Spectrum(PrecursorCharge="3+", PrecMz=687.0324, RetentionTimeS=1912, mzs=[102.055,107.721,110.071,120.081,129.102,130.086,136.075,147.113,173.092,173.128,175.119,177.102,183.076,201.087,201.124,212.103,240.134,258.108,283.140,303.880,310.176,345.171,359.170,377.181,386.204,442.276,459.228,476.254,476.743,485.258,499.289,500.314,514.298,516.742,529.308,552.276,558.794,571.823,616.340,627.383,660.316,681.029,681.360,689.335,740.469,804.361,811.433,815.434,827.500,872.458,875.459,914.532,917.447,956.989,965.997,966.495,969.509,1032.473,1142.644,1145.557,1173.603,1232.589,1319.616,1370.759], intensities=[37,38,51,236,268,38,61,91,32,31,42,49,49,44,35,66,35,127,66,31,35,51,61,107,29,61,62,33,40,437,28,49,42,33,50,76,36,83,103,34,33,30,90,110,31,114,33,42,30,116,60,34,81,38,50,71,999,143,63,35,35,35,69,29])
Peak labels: 147.113 = y1 | 310.176 = y2 | 552.276 = y4 | 689.335 = y5 | 345.171 = y5²⁺ | 804.361 = y6 | 917.447 = y7 | 459.228 = y7²⁺ | 1032.473 = y8 | 516.742 = y8²⁺ | 1145.557 = y9 | 1232.589 = y10 | 1319.616 = y11 | 660.316 = y11²⁺ | 965.997 = y17²⁺ | 386.204 = b4 | 514.298 = b5 | 627.383 = b6 | 740.469 = b7 | 827.500 = b8 | 914.532 = b9 | 1142.644 = b11 | 571.823 = b11²⁺ | 1370.759 = b13 | 811.433 = b15²⁺ | 875.459 = b16²⁺ | 956.989 = b17²⁺ | 129.102 = y1-H2O | 130.086 = y1-NH3 | 240.134 = b3-NH3 | 120.081 = b3-H2O²⁺ | 681.029 = parent-H2O³⁺ | 681.360 = parent-NH3³⁺ | 102.055 = imm. E | 110.071 = imm. H | 136.075 = imm. Y | 966.495 = y17²⁺+i
Candidates:
1. KGAEKLLSSLDIDHNQYK [99%]
Modifications: none
Calculated monoisotopic mass: 2058.0746 Da
Precursor mass error: +0.4 ppm
Backbone bonds with an ion: 15 of 17
From protein: Myosin-7 (MYH7, P12883)
Observed mass: 2058.075 Da
Residues the ladder does not order: G2-E4
Likely also present: EAGFPGQASSPLGR (2+, m/z 687.34): 175.119 = y1 | 201.087 = b2 | 258.108 = b3 | 442.276 = y4 | 529.308 = y5 | 616.340 = y6 | 815.434 = y8 | 872.458 = y9 | 969.509 = y10 | 1173.603 = y12

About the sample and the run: Source organism: Homo sapiens. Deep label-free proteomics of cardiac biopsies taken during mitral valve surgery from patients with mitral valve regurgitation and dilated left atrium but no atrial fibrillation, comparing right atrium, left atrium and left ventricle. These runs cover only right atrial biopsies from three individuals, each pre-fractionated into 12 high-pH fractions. Sample conditions: material: right atrium biopsy; clinical group: mitral valve regurgitation; fraction: 8. Digestion: trypsin. Peptides were fragmented with HCD and the spectra were recorded on Q Exactive.